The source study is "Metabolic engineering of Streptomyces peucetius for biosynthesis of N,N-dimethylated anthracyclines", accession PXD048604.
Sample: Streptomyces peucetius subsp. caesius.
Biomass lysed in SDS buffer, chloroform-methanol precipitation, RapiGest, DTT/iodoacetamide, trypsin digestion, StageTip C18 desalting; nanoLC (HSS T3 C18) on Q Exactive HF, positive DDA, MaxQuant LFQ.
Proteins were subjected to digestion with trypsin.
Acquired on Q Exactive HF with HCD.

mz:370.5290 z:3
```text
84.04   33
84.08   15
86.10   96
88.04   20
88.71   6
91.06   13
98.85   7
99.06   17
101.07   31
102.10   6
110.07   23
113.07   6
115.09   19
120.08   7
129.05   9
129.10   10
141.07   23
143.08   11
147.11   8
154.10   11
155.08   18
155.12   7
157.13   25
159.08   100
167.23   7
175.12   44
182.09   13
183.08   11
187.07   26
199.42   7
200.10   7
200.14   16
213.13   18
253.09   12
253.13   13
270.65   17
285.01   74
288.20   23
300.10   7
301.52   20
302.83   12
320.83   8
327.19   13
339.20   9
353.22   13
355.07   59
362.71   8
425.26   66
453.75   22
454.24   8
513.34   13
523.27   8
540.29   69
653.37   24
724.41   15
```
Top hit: DAQAAIDHLR (confidence 0.99)
Modified residues: none | Error: +2.4 ppm | Explained intensity: 60% | Bonds covered: 7 of 9 | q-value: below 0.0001 | From protein: DUF349 domain-containing protein (OGH68_06205, A0ABY6I2P8) | Neutral mass: 1108.565 Da | Residues whose order the peaks leave open: D1-A2, Q3-A4
Interpreted peaks:
- 84.04: Imm-Q-NH3
- 86.10: Imm-L/I
- 88.04: a1
- 101.07: Imm-Q
- 110.07: Imm-H
- 115.09: internal AA-CO
- 143.08: internal AA
- 159.08: a2
- 175.12: y1
- 187.07: b2
- 200.10: internal AQ
- 213.13: y3²⁺
- 253.09: internal DH
- 270.65: y4²⁺
- 288.20: y2
- 327.19: y5²⁺
- 362.71: y6²⁺
- 425.26: y3
- 453.75: y8-NH3²⁺
- 523.27: y4-NH3
- 540.29: y4
- 653.37: y5
- 724.41: y6